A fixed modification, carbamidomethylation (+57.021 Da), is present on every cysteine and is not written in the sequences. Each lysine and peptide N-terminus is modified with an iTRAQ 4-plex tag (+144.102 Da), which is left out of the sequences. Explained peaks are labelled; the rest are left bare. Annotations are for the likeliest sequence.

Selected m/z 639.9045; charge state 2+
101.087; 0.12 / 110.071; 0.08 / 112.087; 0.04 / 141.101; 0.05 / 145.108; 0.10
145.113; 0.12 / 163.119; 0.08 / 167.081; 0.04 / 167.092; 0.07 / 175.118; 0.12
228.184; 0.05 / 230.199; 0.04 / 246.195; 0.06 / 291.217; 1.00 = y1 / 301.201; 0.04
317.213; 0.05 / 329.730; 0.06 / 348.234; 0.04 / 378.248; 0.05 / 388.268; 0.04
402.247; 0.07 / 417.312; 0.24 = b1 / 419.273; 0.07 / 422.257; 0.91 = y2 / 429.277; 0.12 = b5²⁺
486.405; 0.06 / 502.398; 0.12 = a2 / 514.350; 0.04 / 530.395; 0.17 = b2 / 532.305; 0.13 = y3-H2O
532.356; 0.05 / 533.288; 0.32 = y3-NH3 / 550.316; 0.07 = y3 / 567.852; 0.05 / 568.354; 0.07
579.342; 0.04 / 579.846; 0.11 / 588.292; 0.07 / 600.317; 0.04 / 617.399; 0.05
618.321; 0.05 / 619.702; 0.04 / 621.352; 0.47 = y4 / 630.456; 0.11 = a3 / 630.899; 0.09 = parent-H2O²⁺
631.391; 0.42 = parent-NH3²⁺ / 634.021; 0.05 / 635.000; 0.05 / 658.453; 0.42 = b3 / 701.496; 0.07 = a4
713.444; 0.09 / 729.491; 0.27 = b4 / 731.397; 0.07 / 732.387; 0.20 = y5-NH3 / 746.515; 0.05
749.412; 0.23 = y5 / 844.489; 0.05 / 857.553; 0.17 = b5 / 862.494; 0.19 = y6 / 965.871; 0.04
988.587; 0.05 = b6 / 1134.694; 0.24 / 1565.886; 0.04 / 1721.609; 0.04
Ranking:
1. KLQAQMK (0.99)
Theoretical neutral mass: 1277.7855 Da
Precursor mass error: +7.0 ppm
Bond coverage: 6 of 6
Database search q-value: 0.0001
Precursor neutral mass: 1277.794 Da
Order not shown by the fragments: none

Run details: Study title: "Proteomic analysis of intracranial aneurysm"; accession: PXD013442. Organism: Homo sapiens. Recorded for this sample: material: brain vessel tissue; groups in itraq mix: control and three intracranial aneurysm subgroups (pooled). Digest: trypsin. The mass spectrometer used was LTQ Orbitrap, with HCD as the fragmentation method.